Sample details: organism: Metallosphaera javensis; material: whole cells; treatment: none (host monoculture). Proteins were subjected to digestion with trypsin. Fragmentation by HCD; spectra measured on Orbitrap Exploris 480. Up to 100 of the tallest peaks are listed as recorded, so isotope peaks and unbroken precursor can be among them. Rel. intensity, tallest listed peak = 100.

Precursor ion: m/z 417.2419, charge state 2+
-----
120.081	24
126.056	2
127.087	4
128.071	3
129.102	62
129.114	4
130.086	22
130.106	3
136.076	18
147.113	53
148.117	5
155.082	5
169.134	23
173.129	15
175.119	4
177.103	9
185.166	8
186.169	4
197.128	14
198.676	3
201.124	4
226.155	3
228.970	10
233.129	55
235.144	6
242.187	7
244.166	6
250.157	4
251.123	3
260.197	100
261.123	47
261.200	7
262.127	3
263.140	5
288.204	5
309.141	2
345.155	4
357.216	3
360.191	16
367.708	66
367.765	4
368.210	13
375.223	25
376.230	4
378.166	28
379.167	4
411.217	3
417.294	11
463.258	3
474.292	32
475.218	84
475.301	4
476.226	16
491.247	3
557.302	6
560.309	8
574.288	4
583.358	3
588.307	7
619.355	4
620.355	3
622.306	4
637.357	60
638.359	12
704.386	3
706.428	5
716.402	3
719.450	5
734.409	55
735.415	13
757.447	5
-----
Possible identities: {"VPYVDLK": "99%"}
Formula: C40H64N8O11 | Calculated monoisotopic mass: 832.4695 Da | Matched intensity: 82% | Measured neutral mass: 832.469 Da | Residues whose order the peaks leave open: none
Assigned peaks: 129.102 is y_1-H2O; 130.086 is y_1-NH3; 130.106 is y_1-H2O 13C; 136.076 is imm. Y; 147.113 is y_1; 148.117 is y_1 13C; 169.134 is a_2; 197.128 is b_2; 233.129 is int(PY-CO); 235.144 is int(YV-CO); 242.187 is y_2-H2O; 260.197 is y_2; 261.123 is int(PY); 261.200 is y_2 13C; 262.127 is int(PY) 13C; 263.140 is int(YV); 357.216 is y_3-H2O; 360.191 is b_3; 367.708 is y_6++; 368.210 is y_6++ 13C; 375.223 is y_3; 376.230 is y_3 13C; 378.166 is int(YVD); 379.167 is int(YVD) 13C; 474.292 is y_4; 475.218 is int(PYVD); 476.226 is int(PYVD) 13C; 491.247 is int(YVDL); 574.288 is b_5; 588.307 is int(PYVDL); 637.357 is y_5; 638.359 is y_5 13C; 716.402 is y_6-H2O; 734.409 is y_6; 735.415 is y_6 13C